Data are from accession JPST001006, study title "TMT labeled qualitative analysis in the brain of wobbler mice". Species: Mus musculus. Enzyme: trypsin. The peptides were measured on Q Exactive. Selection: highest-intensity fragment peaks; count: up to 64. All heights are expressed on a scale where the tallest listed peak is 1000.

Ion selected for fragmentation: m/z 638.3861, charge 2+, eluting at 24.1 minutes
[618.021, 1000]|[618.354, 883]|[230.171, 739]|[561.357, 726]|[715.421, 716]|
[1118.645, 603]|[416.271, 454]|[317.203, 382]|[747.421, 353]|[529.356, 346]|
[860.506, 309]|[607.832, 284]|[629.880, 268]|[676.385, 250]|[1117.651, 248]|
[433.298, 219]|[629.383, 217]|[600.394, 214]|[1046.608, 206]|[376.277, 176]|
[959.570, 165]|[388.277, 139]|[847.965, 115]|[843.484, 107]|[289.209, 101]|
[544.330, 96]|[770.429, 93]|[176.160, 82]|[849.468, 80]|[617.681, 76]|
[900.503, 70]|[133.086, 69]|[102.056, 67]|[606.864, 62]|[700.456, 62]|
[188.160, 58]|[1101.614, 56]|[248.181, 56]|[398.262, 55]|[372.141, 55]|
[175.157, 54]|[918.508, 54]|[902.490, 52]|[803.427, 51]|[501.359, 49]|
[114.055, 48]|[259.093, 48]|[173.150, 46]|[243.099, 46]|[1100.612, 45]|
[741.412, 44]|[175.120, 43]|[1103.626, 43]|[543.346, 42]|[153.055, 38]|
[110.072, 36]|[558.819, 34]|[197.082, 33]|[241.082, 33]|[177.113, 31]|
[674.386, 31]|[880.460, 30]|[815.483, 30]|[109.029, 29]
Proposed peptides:
1) (tmt)-SVLADQGK(tmt) - very strong, 99%
Precursor error: -1.8 ppm | Share of listed intensity explained: 55% | Cleavages seen: 7 of 7 | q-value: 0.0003 | From protein: Bcl-2-associated transcription factor 1 (Bclaf1, Q8K019) | Organism: Mus musculus | Order not shown by the fragments: none
Annotated peaks:
ion	m/z
cleaved tag	230.17
a1+	289.21
b1+	317.20
y1+	376.28
a2+	388.28
b2-H2O+	398.26
b2+	416.27
y2+	433.30
a3+	501.36
b3+	529.36
y3-H2O+	543.35
y3-NH3+	544.33
y3+	561.36
b4+	600.39
precursor-H2O++	629.38
precursor-NH3++	629.88
y4+	676.39
b5+	715.42
y5+	747.42
a6+	815.48
b6+	843.48
y6+	860.51
b7+	900.50
y7+	959.57